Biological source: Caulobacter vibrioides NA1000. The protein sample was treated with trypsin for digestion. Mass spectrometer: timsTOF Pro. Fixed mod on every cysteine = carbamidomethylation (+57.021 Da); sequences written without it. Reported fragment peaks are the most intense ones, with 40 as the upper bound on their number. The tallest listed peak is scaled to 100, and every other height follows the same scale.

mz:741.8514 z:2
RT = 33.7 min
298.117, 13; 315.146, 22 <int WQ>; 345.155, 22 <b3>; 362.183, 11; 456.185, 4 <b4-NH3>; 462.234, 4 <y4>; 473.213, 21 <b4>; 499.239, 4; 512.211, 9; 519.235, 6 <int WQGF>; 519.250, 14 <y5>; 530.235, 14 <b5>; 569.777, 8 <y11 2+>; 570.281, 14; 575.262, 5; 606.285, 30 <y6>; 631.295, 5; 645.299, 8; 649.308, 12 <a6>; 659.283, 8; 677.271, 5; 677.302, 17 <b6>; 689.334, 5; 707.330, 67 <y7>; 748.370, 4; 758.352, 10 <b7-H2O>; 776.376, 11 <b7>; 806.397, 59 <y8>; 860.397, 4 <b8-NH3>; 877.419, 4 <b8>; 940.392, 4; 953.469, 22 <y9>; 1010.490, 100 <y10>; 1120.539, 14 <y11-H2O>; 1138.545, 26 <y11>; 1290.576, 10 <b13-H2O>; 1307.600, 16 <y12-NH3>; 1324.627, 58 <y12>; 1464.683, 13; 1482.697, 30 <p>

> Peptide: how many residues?
The peptide is 14 residues long.

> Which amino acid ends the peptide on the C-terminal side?
That is arginine (R).

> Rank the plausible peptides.
* SAWQGFVTSGDATR 99%

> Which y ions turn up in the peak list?
y4, y5, y6, y7, y8, y9, y10, y11 and y12.